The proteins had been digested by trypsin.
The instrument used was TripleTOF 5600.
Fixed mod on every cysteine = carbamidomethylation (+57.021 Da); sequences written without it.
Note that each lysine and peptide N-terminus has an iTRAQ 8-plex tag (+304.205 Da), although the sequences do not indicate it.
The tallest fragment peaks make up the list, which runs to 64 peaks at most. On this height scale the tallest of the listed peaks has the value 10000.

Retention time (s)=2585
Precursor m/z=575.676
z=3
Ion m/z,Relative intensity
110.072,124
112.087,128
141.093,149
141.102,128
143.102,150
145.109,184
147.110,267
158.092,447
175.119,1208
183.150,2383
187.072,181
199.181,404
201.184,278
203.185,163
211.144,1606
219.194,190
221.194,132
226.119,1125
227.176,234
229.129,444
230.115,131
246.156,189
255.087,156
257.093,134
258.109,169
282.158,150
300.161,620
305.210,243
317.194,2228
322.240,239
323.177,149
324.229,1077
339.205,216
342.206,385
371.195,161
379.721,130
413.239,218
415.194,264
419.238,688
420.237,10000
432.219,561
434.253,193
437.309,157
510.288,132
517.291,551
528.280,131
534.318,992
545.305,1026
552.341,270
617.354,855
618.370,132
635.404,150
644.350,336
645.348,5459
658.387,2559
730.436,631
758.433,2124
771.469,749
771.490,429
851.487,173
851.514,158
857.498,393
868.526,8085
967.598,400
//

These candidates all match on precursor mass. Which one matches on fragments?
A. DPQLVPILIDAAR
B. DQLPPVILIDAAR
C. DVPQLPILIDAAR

Candidate A.

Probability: 99%
Explained peaks: 112.087 [immonium R-NH3] | 158.092 [y1-NH3] | 175.119 [y1] | 183.150 [internal PI-CO] | 187.072 [internal DA] | 199.181 [internal IL-CO] | 211.144 [internal PI] | 226.119 [internal PQ] | 227.176 [internal IL] | 229.129 [y2-NH3] | 246.156 [y2] | 258.109 [internal DAA] | 300.161 [y3-NH3] | 305.210 [cleaved tag] | 317.194 [y3] | 324.229 [internal PIL] | 413.239 [internal LIDA] | 415.194 [y4-NH3] | 420.237 [b1] | 432.219 [y4] | 437.309 [internal PILI] | 517.291 [b2] | 528.280 [y5-NH3] | 545.305 [y5] | 552.341 [internal PILID] | 617.354 [a3] | 645.348 [b3] | 658.387 [y6] | 730.436 [a4] | 758.433 [b4] | 771.469 [y7] | 851.487 [y8-NH3] | 857.498 [b5] | 868.526 [y8] | 967.598 [y9]